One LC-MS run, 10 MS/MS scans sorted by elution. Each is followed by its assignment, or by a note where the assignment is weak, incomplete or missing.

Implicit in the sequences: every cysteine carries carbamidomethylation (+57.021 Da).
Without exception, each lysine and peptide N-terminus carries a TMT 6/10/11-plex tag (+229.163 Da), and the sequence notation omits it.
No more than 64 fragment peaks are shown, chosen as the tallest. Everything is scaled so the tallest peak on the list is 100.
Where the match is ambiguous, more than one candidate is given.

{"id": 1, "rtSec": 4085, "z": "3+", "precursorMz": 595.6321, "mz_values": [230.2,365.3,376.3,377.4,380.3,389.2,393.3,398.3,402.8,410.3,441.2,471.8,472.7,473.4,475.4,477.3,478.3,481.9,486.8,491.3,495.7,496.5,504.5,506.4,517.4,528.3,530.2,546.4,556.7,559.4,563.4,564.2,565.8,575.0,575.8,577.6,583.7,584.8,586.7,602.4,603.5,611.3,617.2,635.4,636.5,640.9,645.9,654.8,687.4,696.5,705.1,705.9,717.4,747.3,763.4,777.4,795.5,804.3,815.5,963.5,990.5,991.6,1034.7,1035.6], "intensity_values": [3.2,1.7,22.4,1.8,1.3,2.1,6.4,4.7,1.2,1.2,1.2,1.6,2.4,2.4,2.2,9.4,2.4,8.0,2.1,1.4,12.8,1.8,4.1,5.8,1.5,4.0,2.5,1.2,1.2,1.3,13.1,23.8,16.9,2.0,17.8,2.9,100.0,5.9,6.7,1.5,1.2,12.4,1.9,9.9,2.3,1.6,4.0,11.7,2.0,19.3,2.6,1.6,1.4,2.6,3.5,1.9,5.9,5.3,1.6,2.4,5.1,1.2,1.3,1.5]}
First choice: AAGTGCGWCASTK (secure, 99%)
Elemental formula: C69[13C]8H123N19[15N]2O23S2
Error: -0.4 ppm
Protein: PSI domain-containing protein (PAPYR_631, A0ABQ8UW01)
Measured neutral mass: 1783.874 Da
What each peak is: y1 (376.3), y1 isotope (377.4), y5++ (398.3), y2 (477.3), y2 isotope (478.3), b8-H2O++ (486.8), b8++ (495.7), b4 (530.2), y3 (564.2), b9++ (575.8), b10++ (611.3), y4 (635.4), y4 isotope (636.5), b11-H2O++ (645.9), b11++ (654.8), b12-H2O++ (696.5), b6 (747.3), y5 (795.5), b7 (804.3), y6-H2O (963.5), b8 (990.5), b8 isotope (991.6)

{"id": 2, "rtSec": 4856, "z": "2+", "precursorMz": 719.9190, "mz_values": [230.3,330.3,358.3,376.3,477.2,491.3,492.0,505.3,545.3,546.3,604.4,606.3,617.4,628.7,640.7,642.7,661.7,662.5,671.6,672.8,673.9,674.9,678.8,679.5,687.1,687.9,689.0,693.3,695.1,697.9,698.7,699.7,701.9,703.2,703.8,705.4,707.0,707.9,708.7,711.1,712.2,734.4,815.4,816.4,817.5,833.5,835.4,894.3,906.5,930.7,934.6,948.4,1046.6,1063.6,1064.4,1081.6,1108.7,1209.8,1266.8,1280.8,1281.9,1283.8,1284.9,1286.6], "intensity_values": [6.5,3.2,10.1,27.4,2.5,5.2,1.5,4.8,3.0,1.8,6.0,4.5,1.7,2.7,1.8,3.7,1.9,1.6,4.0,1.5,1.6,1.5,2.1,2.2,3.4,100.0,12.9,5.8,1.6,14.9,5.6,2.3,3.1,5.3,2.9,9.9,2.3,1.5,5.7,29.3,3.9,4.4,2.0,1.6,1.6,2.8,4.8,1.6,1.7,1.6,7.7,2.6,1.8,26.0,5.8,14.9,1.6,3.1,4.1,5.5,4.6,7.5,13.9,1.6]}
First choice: FNQLTTEK (uncertain, 50%); or FNLQTTEK (outside chance, 20%)
These differ by one swap of neighbours.
Measured neutral mass: 1437.823 Da
What each peak is (best match): y1-H2O (358.3), y1 (376.3), b2 (491.3), y2 (505.3), y3 (606.3), precursor-H2O++ (711.1), b5-H2O (815.4), b5 (833.5), b6 (934.6), b7 (1063.6)

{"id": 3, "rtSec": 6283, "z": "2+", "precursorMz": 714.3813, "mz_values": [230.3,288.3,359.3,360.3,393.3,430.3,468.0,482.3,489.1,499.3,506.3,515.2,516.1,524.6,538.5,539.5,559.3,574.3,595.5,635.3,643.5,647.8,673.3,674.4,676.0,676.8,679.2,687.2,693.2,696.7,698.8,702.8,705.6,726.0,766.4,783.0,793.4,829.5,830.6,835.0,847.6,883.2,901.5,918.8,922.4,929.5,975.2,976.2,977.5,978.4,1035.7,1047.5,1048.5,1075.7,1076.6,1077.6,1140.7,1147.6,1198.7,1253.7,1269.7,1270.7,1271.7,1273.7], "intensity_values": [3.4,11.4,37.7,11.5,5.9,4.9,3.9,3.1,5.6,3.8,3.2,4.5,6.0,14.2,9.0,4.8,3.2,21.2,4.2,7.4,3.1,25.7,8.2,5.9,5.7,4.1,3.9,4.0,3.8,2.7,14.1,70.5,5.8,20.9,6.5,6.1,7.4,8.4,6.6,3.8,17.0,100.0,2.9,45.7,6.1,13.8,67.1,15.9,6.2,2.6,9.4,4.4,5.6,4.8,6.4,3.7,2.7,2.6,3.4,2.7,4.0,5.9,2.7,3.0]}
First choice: YIEMYPNLR (probable, 90%)
Elemental formula: C63[13C]4H103N14[15N]O17S
Error: -0.1 ppm
Protein: Uncharacterized protein (PAPYR_4337, A0ABQ8UMB5)
Measured neutral mass: 1426.748 Da
What each peak is: y2 (288.3), b1 (393.3), y4-NH3 (482.3), y4 (499.3), b2 (506.3), b3 (635.3), precursor-H2O++ (705.6), b4 (766.4), y6 (793.4), a5 (901.5), y7 (922.4), b5 (929.5), y8 (1035.7), b7 (1140.7), b8 (1253.7)

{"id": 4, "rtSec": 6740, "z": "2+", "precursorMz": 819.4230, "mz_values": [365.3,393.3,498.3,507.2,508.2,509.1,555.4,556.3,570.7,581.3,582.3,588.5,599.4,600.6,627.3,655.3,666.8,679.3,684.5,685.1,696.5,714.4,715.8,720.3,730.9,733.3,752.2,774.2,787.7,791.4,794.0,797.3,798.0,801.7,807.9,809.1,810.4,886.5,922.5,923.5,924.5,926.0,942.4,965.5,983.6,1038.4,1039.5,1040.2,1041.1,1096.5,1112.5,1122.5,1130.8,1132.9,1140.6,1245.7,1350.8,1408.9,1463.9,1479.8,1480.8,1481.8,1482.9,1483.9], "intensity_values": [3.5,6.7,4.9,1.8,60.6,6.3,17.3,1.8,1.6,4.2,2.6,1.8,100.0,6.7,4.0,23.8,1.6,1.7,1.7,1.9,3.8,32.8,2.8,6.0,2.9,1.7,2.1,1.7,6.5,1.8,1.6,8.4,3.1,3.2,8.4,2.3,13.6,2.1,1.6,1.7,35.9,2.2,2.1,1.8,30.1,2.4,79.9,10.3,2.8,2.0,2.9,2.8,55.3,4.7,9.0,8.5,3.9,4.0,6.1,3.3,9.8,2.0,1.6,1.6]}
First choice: DYFPGVTDPELR (outside chance, 35%); or YDFPGVTDPELR (outside chance, 10%)
These differ by one swap of neighbours.
Measured neutral mass: 1636.831 Da
What each peak is (best match): b2 (508.2), b2 isotope (509.1), a3 (627.3), b3 (655.3), b4 (752.2), precursor-H2O++ (810.4), y8 (886.5), y9 (983.6), y10-H2O (1112.5), y10 (1130.8), b10 (1350.8), b11 (1463.9)

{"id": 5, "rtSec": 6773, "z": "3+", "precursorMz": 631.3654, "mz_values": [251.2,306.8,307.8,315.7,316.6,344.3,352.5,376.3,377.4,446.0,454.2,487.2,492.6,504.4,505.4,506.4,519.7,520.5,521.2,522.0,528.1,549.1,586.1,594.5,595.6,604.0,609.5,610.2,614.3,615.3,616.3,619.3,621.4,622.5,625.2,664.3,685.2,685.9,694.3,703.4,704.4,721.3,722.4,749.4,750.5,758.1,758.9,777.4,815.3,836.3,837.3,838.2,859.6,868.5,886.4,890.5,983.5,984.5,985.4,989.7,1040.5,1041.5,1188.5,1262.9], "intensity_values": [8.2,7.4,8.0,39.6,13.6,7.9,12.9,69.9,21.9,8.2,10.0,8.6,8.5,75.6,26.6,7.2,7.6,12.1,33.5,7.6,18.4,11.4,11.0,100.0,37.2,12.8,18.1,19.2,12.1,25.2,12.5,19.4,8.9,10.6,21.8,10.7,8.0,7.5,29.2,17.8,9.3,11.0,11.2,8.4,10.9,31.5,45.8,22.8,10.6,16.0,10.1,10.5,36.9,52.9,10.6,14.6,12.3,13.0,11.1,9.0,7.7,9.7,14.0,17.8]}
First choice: YGLTLLVASDEGLRR (probable, 95%)
Elemental formula: C81[13C]4H143N22[15N]O25
Error: +0.7 ppm
Protein: Mitotic spindle checkpoint protein MAD2 (PAPYR_2663, A0ABQ8UNT7)
Measured neutral mass: 1891.074 Da
What each peak is: y4++ (251.2), y5-H2O++ (306.8), y5++ (315.7), y11++ (615.3), b4 (664.3), y13++ (722.4), a5 (749.4), y14++ (750.5), b5 (777.4), b14++ (859.6), b6 (890.5), b7 (989.7), b10 (1262.9)

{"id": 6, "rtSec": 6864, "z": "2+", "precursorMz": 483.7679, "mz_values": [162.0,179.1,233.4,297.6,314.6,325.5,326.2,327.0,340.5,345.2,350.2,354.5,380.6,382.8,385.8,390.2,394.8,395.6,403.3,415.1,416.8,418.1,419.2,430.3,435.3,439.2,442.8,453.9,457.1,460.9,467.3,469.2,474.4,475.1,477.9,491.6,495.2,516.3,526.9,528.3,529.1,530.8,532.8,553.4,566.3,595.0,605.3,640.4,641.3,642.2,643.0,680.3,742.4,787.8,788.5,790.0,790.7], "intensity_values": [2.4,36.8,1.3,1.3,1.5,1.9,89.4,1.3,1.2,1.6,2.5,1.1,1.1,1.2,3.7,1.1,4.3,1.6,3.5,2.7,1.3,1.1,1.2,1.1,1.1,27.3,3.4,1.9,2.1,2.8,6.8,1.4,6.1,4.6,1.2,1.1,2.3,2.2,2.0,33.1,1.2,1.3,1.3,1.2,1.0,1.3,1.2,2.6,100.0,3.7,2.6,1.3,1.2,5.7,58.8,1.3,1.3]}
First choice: unknown
Measured neutral mass: 965.521 Da

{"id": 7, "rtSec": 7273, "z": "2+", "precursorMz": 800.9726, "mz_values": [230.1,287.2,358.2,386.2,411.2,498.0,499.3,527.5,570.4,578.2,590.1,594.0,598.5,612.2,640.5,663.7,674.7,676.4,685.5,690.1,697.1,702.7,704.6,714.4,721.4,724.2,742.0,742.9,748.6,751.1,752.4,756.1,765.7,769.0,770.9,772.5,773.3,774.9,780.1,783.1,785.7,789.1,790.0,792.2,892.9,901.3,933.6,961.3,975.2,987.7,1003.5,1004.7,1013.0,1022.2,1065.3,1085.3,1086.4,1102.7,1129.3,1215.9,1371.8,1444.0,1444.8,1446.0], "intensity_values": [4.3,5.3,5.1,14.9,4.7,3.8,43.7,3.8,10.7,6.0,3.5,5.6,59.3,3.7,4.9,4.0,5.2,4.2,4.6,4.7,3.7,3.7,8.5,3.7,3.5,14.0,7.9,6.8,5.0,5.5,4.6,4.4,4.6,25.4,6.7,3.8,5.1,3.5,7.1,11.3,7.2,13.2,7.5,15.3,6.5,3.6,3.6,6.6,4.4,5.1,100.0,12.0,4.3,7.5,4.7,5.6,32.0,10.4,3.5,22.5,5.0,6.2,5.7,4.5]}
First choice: unidentified
Measured neutral mass: 1599.931 Da

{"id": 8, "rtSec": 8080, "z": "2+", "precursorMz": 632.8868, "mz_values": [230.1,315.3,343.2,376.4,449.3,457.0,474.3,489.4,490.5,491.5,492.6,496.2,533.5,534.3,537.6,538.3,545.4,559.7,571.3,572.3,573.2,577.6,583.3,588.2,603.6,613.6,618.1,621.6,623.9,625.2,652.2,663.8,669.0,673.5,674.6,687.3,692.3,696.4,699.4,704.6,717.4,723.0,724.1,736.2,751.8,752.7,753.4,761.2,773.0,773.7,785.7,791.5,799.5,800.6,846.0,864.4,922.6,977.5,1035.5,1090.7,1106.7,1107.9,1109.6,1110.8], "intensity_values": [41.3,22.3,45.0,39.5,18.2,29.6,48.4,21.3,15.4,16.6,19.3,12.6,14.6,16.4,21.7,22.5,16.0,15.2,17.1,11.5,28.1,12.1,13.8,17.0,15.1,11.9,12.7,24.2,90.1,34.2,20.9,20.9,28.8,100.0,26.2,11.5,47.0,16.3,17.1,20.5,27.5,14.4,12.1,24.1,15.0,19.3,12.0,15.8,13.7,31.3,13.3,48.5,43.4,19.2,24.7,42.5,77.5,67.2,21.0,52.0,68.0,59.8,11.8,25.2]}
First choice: LMVGSFLLR (probable, 95%)
Elemental formula: C56[13C]4H102N13[15N]O13S
Error: +1.1 ppm
Protein: Viral a-type inclusion protein (PAPYR_11921, A0ABQ8U2U8)
Measured neutral mass: 1263.759 Da
What each peak is: a1 (315.3), b1 (343.2), b2 (474.3), a3 (545.4), b3 (573.2), precursor-H2O++ (623.9), y6 (692.3), b5-H2O (699.4), b5 (717.4), y7 (791.5), b6 (864.4), y8 (922.6), b7 (977.5), b8 (1090.7)

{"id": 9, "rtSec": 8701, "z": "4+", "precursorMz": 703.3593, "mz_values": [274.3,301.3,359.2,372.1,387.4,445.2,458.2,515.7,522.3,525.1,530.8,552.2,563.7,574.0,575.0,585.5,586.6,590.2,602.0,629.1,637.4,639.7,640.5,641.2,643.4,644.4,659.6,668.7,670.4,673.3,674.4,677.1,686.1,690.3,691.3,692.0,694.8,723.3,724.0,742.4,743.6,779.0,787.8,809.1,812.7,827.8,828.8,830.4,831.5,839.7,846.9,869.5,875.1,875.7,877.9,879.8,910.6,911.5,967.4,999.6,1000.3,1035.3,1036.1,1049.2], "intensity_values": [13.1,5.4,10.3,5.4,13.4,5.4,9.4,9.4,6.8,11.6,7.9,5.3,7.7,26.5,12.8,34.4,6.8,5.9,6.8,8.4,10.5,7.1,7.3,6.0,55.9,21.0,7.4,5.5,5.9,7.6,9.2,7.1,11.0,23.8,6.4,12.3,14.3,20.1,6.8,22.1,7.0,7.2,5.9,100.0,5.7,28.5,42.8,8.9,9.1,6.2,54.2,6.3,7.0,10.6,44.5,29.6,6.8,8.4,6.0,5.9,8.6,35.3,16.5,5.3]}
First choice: AQCALDAEHLGCVVEDAVGQALVR (probable, 90%)
Elemental formula: C115[13C]4H197N34[15N]O39S2
Error: +1.0 ppm
Protein: Nucleoprotein TPR (PAPYR_4421, A0ABQ8UKC9)
Measured neutral mass: 2809.408 Da
What each peak is: y2 (274.3), b1 (301.3), y3 (387.4), y4 (458.2), y6 (643.4), y6 isotope (644.4), y7 (742.4), y7 isotope (743.6), b13++ (827.8), b14++ (877.9), y9-H2O (910.6), y9-NH3 (911.5), b16++ (999.6), b17++ (1035.3)

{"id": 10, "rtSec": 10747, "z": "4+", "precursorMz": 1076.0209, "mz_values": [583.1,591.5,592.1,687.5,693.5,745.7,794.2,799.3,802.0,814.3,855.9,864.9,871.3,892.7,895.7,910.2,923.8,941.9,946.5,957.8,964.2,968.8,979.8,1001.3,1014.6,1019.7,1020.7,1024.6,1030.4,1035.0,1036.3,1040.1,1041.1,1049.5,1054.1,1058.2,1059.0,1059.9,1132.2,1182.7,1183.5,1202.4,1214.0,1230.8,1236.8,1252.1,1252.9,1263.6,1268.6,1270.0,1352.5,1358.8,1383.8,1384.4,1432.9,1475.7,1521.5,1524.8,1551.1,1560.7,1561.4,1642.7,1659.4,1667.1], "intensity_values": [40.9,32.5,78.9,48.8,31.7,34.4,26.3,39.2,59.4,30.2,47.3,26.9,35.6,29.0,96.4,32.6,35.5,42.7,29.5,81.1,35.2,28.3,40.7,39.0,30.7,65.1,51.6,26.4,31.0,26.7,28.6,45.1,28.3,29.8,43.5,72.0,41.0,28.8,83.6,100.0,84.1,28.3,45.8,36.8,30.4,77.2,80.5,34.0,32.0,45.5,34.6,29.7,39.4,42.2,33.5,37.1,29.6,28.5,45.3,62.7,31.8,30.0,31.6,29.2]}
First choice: WEPCTDPETGIASYELALGTVALGTDAAPFTYQGDAGAR (uncertain, 60%)
Measured neutral mass: 4300.054 Da
What each peak is: y11 (1182.7), b20-H2O++ (1202.4), b23++ (1352.5), b27++ (1524.8), b28++ (1560.7), y33++ (1642.7)

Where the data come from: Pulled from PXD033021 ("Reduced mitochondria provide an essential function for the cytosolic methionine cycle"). The sample analysed here came from Paratrimastix pyriformis. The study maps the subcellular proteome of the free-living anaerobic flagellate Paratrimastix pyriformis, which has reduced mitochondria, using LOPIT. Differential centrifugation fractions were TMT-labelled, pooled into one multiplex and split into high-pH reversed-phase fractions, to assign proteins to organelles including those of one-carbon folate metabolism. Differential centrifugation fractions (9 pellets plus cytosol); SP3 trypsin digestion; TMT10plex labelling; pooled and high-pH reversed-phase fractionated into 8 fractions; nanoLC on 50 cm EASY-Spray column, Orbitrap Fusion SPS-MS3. Recorded for this sample: material: cells; tmt channels: differential centrifugation subcellular fractions (LOPIT). Protein cleavage by trypsin. Mass spectrometer: Orbitrap Fusion. Fragmentation method: CID. The fragment scans are low resolution (about ±0.5 m/z).